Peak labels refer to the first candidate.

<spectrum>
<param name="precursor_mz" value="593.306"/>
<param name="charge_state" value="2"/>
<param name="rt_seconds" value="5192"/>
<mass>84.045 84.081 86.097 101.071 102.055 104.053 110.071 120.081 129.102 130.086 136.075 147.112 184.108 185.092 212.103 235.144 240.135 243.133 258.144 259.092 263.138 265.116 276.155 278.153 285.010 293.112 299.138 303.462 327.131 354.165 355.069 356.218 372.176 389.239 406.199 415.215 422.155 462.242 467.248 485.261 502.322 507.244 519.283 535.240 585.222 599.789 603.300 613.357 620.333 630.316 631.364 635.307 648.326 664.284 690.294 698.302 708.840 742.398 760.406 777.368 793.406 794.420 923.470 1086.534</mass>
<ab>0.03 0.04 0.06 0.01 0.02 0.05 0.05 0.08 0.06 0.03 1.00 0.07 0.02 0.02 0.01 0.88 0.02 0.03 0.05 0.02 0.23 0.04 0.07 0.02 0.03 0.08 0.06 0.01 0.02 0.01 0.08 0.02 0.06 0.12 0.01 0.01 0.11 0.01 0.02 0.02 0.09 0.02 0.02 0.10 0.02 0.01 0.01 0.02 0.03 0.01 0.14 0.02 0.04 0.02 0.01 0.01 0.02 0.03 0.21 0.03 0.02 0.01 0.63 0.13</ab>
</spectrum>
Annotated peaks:
147.112,y1
276.155,y2
389.239,y3
502.322,y4
631.364,y5
760.406,y6
923.470,y7
462.242,y7^2
1086.534,y8
263.138,b2
129.102,y1-H2O
130.086,y1-NH3
258.144,y2-H2O
613.357,y5-H2O
742.398,y6-H2O
235.144,a2
243.133,internal EL
259.092,internal EE
265.116,internal YE-CO
293.112,internal YE
299.138,internal YY-CO
327.131,internal YY
354.165,internal EEL-H2O
356.218,internal ELL
372.176,internal EEL
422.155,internal YEE
485.261,internal EELL
535.240,internal YEEL
585.222,internal YYEE
84.045,imm E-H2O
84.081,imm K-NH3
86.097,imm L/I
102.055,imm E
136.075,imm Y
Rank 1: VYYEELLEK
Confidence: high, 99%
Modified residues: none | Molecular formula: C56H84N10O18 | Theoretical neutral mass: 1184.5965 Da | Bonds covered: 8 of 8 | Species: Bacillus atrophaeus | Measured neutral mass: 1184.597 Da | Order not shown by the fragments: none

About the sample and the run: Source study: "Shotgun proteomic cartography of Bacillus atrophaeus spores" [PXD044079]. Organism(s): Bacillus atrophaeus ATCC 9372. Sample details: strain: ATCC 9372; material: spores; extract: SDS-PAGE single band, trypsin digest. For digestion, trypsin was used. What were the spectra measured on? Q Exactive HF.